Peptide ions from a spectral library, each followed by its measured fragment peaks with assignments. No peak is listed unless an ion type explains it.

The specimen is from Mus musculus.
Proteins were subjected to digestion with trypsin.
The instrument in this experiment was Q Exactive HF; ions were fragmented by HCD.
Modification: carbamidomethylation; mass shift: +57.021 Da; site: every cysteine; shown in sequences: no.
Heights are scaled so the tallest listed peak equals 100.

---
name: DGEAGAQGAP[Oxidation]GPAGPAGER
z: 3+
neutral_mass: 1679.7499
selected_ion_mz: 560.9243
peaks:
- [127.087, 16, "internal GP-28"]
- [141.103, 12, "internal PA-28"]
- [143.082, 16, "internal P[Oxidation]G-28"]
- [155.082, 22, "internal GP"]
- [169.098, 12, "internal PA"]
- [171.076, 27, "internal P[Oxidation]G"]
- [173.056, 16, "b2"]
- [175.119, 21, "y1"]
- [186.088, 23, "internal QG"]
- [187.072, 15, "internal GE"]
- [257.126, 12, "internal GAQ"]
- [265.141, 16, "y5^2+"]
- [302.098, 18, "b3"]
- [339.168, 13, "internal AP[Oxidation]GP"]
- [377.697, 48, "y8^2+"]
- [396.189, 11, "internal P[Oxidation]GPAG"]
- [406.208, 11, "y9^2+"]
- [432.221, 16, "y4"]
- [462.731, 56, "y10^2+"]
- [501.198, 12, "b6"]
- [511.263, 11, "y5-18"]
- [529.273, 55, "y5"]
- [568.283, 14, "y6-18"]
- [586.296, 80, "y6"]
- [657.334, 40, "y7"]
- [681.335, 53, "y16-18^2+"]
- [686.274, 15, "b8"]
- [739.296, 14, "b9-18"]
- [754.387, 40, "y8"]
- [757.311, 14, "b9"]
- [811.407, 31, "y9"]
- [924.457, 100, "y10"]
- [927.378, 12, "b11"]
Match probability: 90%

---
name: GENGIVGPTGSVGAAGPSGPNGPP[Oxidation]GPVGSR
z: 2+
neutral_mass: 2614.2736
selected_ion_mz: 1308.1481
peaks:
- [285.157, 12, "internal NGI"]
- [319.173, 31, "y3"]
- [358.137, 14, "b4"]
- [443.226, 20, "a5"]
- [454.196, 9, "b5-17"]
- [471.217, 10, "b5"]
- [499.253, 7, "internal PTGSVG"]
- [515.297, 10, "y5"]
- [542.298, 10, "a6"]
- [552.281, 6, "b6-18"]
- [553.263, 10, "b6-17"]
- [570.288, 12, "b6"]
- [572.312, 6, "y6"]
- [609.298, 9, "b7-18"]
- [610.289, 6, "b7-17"]
- [627.314, 9, "b7"]
- [685.365, 17, "y7"]
- [782.417, 43, "y8"]
- [839.440, 36, "y9"]
- [953.481, 6, "y10"]
- [995.002, 16, "y23^2+"]
- [1014.507, 10, "y24-18^2+"]
- [1023.507, 44, "y24^2+"]
- [1050.532, 34, "y11"]
- [1068.536, 6, "b12"]
- [1073.048, 17, "y25^2+"]
- [1107.556, 31, "y12"]
- [1194.589, 6, "y13"]
- [1196.590, 8, "b14"]
- [1250.605, 6, "b15-17"]
- [1267.629, 10, "b15"]
- [1291.643, 50, "y14"]
- [1299.137, 6, "precursor-18^2+"]
- [1299.642, 12, "precursor-17^2+"]
- [1348.664, 100, "y15"]
- [1419.699, 59, "y16"]
- [1490.743, 21, "y17"]
- [1530.750, 7, "y18-17"]
- [1547.762, 91, "y18"]
- [1646.838, 23, "y19"]
- [1733.876, 14, "y20"]
- [1790.898, 22, "y21"]
- [1988.988, 29, "y23"]
- [2145.071, 18, "y25"]
Match probability: 90%